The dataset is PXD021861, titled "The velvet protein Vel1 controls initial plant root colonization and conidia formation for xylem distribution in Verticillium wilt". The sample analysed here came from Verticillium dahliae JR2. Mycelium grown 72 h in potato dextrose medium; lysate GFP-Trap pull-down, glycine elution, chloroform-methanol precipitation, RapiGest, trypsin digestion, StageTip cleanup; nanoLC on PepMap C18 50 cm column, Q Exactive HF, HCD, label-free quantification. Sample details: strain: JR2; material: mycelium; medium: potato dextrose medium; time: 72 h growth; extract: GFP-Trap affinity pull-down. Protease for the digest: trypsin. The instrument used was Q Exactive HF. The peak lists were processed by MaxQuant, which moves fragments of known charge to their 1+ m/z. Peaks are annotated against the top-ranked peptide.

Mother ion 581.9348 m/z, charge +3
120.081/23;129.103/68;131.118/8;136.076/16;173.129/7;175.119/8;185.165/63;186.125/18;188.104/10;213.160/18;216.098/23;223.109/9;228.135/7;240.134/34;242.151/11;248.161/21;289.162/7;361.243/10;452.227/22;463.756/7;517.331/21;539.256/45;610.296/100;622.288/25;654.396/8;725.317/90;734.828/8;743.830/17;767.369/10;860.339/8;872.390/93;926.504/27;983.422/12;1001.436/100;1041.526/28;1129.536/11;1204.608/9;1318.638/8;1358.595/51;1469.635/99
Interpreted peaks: y1 +R 175.119, y2 +N 289.162, y3 +Y 452.227, y4 +S 539.256, y5 +A 610.296, y6 +D 725.317, y7 +F 872.390, y8 +E 1001.436, y9 +K 1129.536, y11++ +GG 622.288, y12 +D 1358.595, y13++ +Q 743.830, y8-H2O 983.422, y13-NH3 1469.635, y13-H2O++ 734.828, b3-H2O 240.134, internal-GK 186.125, internal-LQ 242.151, Imm-F 120.081, Imm-Y 136.076
Rank 1: GSLQDGGKEFDASYNR 99%
Mods: none | Formula: C73H110N22O28 | Monoisotopic mass: 1742.7860 Da | Explained intensity: 68% | Bonds covered: 12 of 15 | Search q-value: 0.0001 | Protein match: peptidylprolyl isomerase (BJF96_g730, A0AA44WQX5) | Position in protein: 50-65 | Organism: Verticillium dahliae | Order not shown by the fragments: G1-L3